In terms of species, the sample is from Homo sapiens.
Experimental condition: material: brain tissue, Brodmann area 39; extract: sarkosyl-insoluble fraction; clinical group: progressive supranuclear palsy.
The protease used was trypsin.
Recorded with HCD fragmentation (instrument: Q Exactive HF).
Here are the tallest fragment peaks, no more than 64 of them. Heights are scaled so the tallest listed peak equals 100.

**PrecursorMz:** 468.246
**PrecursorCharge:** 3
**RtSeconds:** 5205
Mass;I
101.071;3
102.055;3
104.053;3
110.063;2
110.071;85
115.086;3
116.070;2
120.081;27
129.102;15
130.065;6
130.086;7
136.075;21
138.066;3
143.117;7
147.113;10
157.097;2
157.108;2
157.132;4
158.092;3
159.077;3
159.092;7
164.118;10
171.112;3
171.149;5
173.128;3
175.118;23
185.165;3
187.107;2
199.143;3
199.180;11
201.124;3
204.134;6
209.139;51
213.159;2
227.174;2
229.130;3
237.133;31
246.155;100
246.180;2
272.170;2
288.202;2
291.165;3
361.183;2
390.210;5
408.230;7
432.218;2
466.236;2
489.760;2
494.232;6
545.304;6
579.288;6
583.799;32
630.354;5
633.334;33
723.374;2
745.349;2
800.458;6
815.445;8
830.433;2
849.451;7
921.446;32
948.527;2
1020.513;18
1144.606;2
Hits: not identified
Precursor neutral mass: 1401.716 Da